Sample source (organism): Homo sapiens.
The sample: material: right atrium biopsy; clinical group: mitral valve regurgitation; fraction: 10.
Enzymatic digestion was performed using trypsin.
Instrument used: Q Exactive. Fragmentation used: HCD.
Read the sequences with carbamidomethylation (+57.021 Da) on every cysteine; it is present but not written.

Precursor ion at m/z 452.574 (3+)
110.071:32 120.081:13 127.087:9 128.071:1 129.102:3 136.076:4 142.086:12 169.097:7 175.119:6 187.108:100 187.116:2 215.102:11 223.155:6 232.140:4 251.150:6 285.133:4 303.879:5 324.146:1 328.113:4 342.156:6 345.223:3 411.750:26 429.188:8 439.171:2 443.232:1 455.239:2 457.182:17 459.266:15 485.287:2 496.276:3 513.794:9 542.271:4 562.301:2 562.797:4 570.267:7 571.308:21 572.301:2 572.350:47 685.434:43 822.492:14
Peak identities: y1 +R at 175.119 | y2 +G at 232.140 | y3 +I at 345.223 | y4 +N at 459.266 | y5 +I at 572.350 | y6 +I at 685.434 | y7 +H at 822.492 | y7²⁺ at 411.750 | y8²⁺ +F at 485.287 | y9²⁺ +G at 513.794 | y10²⁺ +D at 571.308 | b2 +DV at 215.102 | y10-H2O²⁺ at 562.301 | a2 at 187.108 | HI-CO internal at 223.155 | HI internal at 251.150 | FH internal at 285.133 | GFH internal at 342.156 | GFHI internal at 455.239 | DGFH internal at 457.182 | imm. H at 110.071 | imm. F at 120.081
Matches:
1. DVDGFHIINIGR	0.99
Formula: C60H94N18O18
Calculated monoisotopic mass: 1354.6993 Da
Matched intensity: 83%
Bond coverage: 10 of 11
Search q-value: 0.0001
Organism: Homo sapiens
Neutral mass: 1354.700 Da